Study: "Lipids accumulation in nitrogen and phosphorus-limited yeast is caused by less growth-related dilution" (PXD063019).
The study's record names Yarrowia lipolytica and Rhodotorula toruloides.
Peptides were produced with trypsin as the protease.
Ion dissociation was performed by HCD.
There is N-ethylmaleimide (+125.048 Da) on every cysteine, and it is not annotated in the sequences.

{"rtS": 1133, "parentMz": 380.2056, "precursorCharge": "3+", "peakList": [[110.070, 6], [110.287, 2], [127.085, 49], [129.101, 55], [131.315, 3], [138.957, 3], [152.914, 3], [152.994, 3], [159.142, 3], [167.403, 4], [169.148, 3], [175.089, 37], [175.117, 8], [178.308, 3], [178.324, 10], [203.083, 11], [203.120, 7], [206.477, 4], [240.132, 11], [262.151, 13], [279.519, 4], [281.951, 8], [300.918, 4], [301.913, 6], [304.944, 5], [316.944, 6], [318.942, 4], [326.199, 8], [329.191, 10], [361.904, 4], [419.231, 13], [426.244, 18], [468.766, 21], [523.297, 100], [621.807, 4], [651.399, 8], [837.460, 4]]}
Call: AMVGEKPPPGR
Confidence: 99%
Modifications: none
Molecular formula: C49H83N15O14S
Calculated mass: 1137.5965 Da
Mass error: -1.3 ppm
Matched intensity: 54%
Cleavages seen: 7 of 10
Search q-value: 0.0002
Measured neutral mass: 1137.595 Da
Stretches of unproven order: A1-M2, G4-E5, P9-G10
Peak assignments:
  175.117 y1
  329.191 y3
  426.244 y4
  523.297 y5
  262.151 y5^2+
  651.399 y6
  326.199 y6^2+
  837.460 y8
  419.231 y8^2+
  468.766 y9^2+
  203.083 b2
  175.089 a2